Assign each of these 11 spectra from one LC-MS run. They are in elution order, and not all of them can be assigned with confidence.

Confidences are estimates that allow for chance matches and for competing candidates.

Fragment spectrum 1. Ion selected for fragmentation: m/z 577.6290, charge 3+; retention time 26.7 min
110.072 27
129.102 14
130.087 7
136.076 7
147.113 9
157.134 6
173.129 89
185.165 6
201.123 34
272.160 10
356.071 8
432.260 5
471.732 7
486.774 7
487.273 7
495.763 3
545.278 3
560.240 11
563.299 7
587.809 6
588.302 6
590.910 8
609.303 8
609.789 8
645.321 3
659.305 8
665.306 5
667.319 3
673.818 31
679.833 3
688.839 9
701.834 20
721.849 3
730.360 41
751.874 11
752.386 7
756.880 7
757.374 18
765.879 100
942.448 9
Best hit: SLALEEEQRQDREK, probability 0.90
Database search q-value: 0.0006 | Protein match: Protein-cysteine N-palmitoyltransferase HHAT-like protein (Hhatl, Q9D1G3) | Protein's organism: Mus musculus | Precursor neutral mass: 1729.865 Da
Fragment ions: y1+ = 147.11, y3+ = 432.26, y9++ = 609.30, y10++ = 673.82, y11++ = 730.36, y12++ = 765.88, b2+ = 201.12, b3+ = 272.16, y1-H2O+ = 129.10, y1-NH3+ = 130.09, y10-NH3++ = 665.31, y11-NH3++ = 721.85, y12-H2O++ = 756.88, a2+ = 173.13

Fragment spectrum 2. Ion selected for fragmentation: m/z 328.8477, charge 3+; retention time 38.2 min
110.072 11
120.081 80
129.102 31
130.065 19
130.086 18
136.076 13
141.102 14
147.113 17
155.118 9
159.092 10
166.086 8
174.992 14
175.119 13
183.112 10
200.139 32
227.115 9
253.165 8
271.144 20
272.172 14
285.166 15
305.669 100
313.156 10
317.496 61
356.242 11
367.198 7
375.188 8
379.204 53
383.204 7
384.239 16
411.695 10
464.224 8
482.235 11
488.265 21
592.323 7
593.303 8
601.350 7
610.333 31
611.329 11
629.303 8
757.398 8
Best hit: NLFSRYGK, probability 0.99
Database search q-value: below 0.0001 | Protein match: Scaffold attachment factor B1 (Safb, D3YXK2) | Protein's organism: Mus musculus | Precursor neutral mass: 983.521 Da
Fragment ions: y1+ = 147.11, y3+ = 367.20, y5+ = 610.33, y5++ = 305.67, y6+ = 757.40, y6++ = 379.20, y1-H2O+ = 129.10, y1-NH3+ = 130.09, y5-H2O+ = 592.32, y5-NH3+ = 593.30, a2+ = 200.14, int(SRYG) = 464.22, immonium F = 120.08, immonium Y = 136.08

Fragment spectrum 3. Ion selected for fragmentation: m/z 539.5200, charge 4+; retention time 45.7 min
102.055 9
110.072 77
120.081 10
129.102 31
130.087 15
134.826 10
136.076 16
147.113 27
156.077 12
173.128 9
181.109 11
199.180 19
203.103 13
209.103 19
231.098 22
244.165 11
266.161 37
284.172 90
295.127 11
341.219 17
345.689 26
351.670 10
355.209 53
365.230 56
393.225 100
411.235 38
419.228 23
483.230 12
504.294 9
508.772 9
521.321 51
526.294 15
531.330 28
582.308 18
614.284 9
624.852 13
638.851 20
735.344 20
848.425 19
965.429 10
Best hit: LIHEGGAHIYVCGDARNMAK, probability 0.60 or anything else, probability 0.40
Precursor neutral mass: 2154.051 Da
Fragment ions: y1+ = 147.11, y6++ = 345.69, y9+ = 965.43, y11++ = 614.28, y1-H2O+ = 129.10, y1-NH3+ = 130.09, a2+ = 199.18, immonium E = 102.06, immonium H = 110.07, immonium Y = 136.08

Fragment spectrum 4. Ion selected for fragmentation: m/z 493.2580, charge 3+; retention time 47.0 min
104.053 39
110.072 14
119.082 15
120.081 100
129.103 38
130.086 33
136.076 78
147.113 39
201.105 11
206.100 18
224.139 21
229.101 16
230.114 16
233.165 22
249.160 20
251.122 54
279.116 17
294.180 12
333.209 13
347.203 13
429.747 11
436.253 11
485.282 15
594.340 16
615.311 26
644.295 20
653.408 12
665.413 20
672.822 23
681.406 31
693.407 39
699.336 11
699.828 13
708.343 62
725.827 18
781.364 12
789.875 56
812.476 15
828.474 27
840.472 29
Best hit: TQPMVATTTTVAEK, probability 0.60 or anything else, probability 0.40
Precursor neutral mass: 1476.752 Da
Fragment ions: y1+ = 147.11, b2+ = 230.11, y1-H2O+ = 129.10, y1-NH3+ = 130.09, immonium M = 104.05

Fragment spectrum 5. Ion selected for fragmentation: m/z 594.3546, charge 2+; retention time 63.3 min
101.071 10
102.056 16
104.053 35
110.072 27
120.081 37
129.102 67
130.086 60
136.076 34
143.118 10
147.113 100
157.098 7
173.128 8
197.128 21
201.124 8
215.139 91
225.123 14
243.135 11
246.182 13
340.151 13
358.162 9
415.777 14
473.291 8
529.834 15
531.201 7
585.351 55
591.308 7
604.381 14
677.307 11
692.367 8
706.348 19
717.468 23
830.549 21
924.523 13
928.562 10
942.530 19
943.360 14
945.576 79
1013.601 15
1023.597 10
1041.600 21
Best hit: EIDLLRTTVK, probability 0.99
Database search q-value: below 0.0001 | Precursor neutral mass: 1186.695 Da
Fragment ions: y1+ = 147.11, y2+ = 246.18, y5+ = 604.38, y6+ = 717.47, y7+ = 830.55, y7++ = 415.78, y8+ = 945.58, y8++ = 473.29, y9++ = 529.83, b2+ = 243.14, b3+ = 358.16, b8+ = 942.53, b9+ = 1041.60, y1-H2O+ = 129.10, y1-NH3+ = 130.09, b2-H2O+ = 225.12, b3-H2O+ = 340.15, b8-H2O+ = 924.52, b9-H2O+ = 1023.60, a1+ = 102.06, a2+ = 215.14, a9+ = 1013.60, p-H2O++ = 585.35, int(TV-CO) = 173.13, int(TV) = 201.12

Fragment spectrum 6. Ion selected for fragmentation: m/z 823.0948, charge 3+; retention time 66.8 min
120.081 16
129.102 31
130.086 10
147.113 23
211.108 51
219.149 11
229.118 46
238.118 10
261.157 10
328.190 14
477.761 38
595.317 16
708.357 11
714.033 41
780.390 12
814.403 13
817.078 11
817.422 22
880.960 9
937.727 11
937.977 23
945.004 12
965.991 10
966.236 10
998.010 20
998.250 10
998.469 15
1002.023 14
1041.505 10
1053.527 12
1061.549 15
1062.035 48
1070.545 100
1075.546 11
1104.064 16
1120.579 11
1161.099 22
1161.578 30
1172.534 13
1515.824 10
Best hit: [+42.0106]-SVVPPNRSQTGWPRGVNQFGNK, probability 0.90
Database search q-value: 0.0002 | Protein match: Cleavage and polyadenylation specificity factor subunit 5 (Nudt21, Q9CQF3) | Protein's organism: Mus musculus | Precursor neutral mass: 2466.263 Da
Fragment ions: y1+ = 147.11, y2+ = 261.16, y19++ = 1070.55, y19+++ = 714.03, b2+ = 229.12, b3+ = 328.19, b16++ = 880.96, b17++ = 937.98, b18++ = 1002.02, b19++ = 1075.55, b20++ = 1104.06, b21++ = 1161.10, y1-H2O+ = 129.10, y1-NH3+ = 130.09, y19-H2O++ = 1061.55, y19-NH3++ = 1062.04, b2-H2O+ = 211.11, p-H2O+++ = 817.08, p-NH3+++ = 817.42, immonium F = 120.08

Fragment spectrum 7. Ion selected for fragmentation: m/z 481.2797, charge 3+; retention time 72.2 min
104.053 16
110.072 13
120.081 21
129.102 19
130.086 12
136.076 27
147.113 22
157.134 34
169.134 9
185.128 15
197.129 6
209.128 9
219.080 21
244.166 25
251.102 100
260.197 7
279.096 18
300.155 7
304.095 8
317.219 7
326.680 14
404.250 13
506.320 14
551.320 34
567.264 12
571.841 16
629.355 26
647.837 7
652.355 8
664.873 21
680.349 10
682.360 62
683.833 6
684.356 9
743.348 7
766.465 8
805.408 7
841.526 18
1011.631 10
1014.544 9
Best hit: LADMGIAIRVASPK, probability 0.99
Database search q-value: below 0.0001 | Protein match: RNA-splicing ligase RtcB homolog (Rtcb, Q99LF4) | Protein's organism: Mus musculus | Precursor neutral mass: 1440.817 Da
Fragment ions: y1+ = 147.11, y2+ = 244.17, y8+ = 841.53, y10+ = 1011.63, y10++ = 506.32, y11++ = 571.84, y12++ = 629.36, y13++ = 664.87, b2+ = 185.13, b3+ = 300.16, y1-H2O+ = 129.10, y1-NH3+ = 130.09, a2+ = 157.13, int(DMG) = 304.10, immonium M = 104.05
Likely also present: DYMFSGLK (2+, m/z 480.73): y2+ = 260.20, b2+ = 279.10, y3+ = 317.22, y4+ = 404.25, y5+ = 551.32, y6+ = 682.36

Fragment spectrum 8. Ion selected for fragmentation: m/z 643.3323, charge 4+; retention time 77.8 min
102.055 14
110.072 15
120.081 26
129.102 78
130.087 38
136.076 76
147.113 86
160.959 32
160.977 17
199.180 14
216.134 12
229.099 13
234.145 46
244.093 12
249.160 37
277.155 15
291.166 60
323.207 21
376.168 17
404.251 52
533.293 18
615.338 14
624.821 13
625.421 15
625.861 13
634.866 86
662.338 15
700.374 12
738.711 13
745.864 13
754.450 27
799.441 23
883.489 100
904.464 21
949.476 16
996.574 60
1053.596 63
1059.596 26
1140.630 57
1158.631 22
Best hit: ENLPRLDELNQTGQTLREQMGK, probability 0.60 or anything else, probability 0.40
Precursor neutral mass: 2569.300 Da
Fragment ions: y1+ = 147.11, y11++ = 624.82, y13++ = 745.86, y19+++ = 738.71, b2+ = 244.09, y1-H2O+ = 129.10, y1-NH3+ = 130.09, b8-H2O+ = 949.48, a1+ = 102.06

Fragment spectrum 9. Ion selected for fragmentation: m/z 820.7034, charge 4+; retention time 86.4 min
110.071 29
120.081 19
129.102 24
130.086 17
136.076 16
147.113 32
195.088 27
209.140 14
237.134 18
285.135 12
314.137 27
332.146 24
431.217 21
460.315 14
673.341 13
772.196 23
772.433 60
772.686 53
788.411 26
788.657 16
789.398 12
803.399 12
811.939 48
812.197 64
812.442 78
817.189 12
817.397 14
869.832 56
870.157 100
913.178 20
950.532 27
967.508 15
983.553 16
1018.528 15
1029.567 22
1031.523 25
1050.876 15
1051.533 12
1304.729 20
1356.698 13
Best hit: GHHVLEPPVITEQSPRRLVVFPTDDISLK, probability 0.90
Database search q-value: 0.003 | Precursor neutral mass: 3278.784 Da
Fragment ions: y1+ = 147.11, y4+ = 460.32, y23+++ = 869.83, y25+++ = 950.53, y26+++ = 983.55, b2+ = 195.09, b3+ = 332.15, b4+ = 431.22, b6+ = 673.34, y1-H2O+ = 129.10, y1-NH3+ = 130.09, b3-H2O+ = 314.14, immonium H = 110.07, immonium F = 120.08

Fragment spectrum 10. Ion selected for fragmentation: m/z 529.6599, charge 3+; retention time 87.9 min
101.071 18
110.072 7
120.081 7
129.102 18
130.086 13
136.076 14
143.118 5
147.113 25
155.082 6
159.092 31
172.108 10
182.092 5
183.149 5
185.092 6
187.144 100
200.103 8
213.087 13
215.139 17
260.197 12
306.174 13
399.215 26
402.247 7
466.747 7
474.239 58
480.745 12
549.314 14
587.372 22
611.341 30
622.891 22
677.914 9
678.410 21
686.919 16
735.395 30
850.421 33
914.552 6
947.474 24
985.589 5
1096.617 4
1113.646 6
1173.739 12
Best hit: TLQAPLTRGLYLLK, probability 0.90
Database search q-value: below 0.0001 | Protein match: Iron-sulfur cluster co-chaperone protein HscB (Hscb, Q8K3A0) | Protein's organism: Mus musculus | Precursor neutral mass: 1585.958 Da
Fragment ions: y1+ = 147.11, y2+ = 260.20, y3++ = 187.14, y10+ = 1173.74, y10++ = 587.37, y11++ = 622.89, y12++ = 686.92, b2+ = 215.14, y1-H2O+ = 129.10, y1-NH3+ = 130.09, y12-H2O++ = 677.91, y12-NH3++ = 678.41, int(QA-CO) = 172.11, int(QA) = 200.10, immonium Q = 101.07, immonium Y = 136.08

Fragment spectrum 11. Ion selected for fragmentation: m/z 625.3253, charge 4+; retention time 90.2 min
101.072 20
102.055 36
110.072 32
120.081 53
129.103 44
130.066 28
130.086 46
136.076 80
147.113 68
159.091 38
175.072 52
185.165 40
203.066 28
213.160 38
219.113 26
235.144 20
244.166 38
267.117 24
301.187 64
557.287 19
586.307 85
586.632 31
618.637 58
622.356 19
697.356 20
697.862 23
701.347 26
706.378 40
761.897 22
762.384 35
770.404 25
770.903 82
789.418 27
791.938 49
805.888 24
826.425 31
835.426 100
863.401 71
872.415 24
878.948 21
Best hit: VLTPTQVMNRPSSISWDGLDPGK, probability 0.60 or anything else, probability 0.40
Precursor neutral mass: 2497.272 Da
Fragment ions: y1+ = 147.11, y3+ = 301.19, y7+ = 701.35, b2+ = 213.16, b13++ = 706.38, y1-H2O+ = 129.10, y1-NH3+ = 130.09, b6-H2O+ = 622.36, b13-NH3++ = 697.86, a2+ = 185.17, immonium Q = 101.07, immonium W = 159.09

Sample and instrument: Biological source: Mus musculus. Recorded for this sample: strain: C57BL/10J; extract: SDS lysate, MED FASP LysC and trypsin digest. The peptides come from proteins digested with trypsin. Instrument = Q Exactive HF; fragmentation = HCD.